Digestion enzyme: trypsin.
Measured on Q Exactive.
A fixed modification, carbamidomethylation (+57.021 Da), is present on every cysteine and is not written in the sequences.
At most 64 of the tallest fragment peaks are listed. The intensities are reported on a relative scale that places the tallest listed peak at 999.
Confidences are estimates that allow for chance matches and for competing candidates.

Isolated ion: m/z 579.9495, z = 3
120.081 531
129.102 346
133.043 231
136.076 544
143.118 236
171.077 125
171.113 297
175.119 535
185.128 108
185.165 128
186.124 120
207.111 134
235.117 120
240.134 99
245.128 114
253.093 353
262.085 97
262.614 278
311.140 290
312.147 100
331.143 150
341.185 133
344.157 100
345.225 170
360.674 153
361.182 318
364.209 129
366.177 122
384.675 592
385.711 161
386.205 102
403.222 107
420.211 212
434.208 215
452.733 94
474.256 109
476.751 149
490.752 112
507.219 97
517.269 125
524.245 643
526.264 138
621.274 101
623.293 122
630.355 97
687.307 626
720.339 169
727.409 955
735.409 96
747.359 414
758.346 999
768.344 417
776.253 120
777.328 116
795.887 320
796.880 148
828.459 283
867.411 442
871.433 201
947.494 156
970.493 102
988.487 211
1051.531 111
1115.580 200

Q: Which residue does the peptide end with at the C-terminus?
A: It is arginine (R).

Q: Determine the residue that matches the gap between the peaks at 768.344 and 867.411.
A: A gap of 99.067 fits valine (V), residue mass 99.068.

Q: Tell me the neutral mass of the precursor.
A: Using (m/z − 1.00728) × 3, the mass is 1736.827 Da.

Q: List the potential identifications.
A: FPHRDDVIAYYGER [99%]

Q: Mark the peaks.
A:
imm(F) 120.08
imm(Y) 136.08
y1 175.12
internal IA 185.13
internal PH 235.12
b2 245.13
y5^2+ 344.16
y3 361.18
b6^2+ 384.68
b7^2+ 434.21
y8-H2O^2+ 476.75
b8^2+ 490.75
y4-NH3 507.22
b9-H2O^2+ 517.27
y4 524.25
b9^2+ 526.26
internal PHRDD 621.27
y5 687.31
internal PHRDDV 720.34
y12^2+ 747.36
y6 758.35
b6 768.34
y13^2+ 795.89
b7 867.41
y7 871.43
y8 970.49
b9 1051.53
Probable second peptide in the scan: VACTPIGDGLR, charge 2, m/z 579.80; its peaks: b2 171.11, b3 331.14, y3 345.23, y6 630.36, y7 727.41, y8 828.46, y9 988.49